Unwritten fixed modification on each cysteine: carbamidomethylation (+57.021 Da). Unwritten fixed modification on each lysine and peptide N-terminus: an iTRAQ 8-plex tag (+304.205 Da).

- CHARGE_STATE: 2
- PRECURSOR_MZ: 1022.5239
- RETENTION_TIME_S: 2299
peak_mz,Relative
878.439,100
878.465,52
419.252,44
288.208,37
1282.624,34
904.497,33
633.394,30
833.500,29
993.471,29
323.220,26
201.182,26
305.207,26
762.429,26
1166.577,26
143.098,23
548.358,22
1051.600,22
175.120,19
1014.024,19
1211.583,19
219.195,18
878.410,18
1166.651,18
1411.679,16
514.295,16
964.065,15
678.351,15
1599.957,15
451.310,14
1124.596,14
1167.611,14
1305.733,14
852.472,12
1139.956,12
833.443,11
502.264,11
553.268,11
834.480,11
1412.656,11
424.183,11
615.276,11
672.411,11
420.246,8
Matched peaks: 878.439 y7; 419.252 b1; 288.208 y2; 1282.624 y11; 904.497 b6; 633.394 b3; 993.471 y8; 762.429 b4; 1166.577 b8; 175.120 y1; 1014.024 parent-NH3++; 1211.583 y10; 678.351 y5
Proposed peptides:
  NTLEAAFN(deam)AEFNEIR [99%]
Mods: deamidation on N8
Chemical formula: C83[13C]7H138N23[15N]O30
Theoretical neutral mass: 2043.0216 Da
Mass error: +5.7 ppm
Explained intensity: 45%
Bonds covered: 10 of 14
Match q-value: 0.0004
Observed mass: 2043.033 Da
Order taken from the database: T2-L3, A9-E10, F11-E13

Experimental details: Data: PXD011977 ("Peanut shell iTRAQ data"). The sample was obtained from Arachis hypogaea. The digestion used trypsin. The measurements were made on TripleTOF 5600.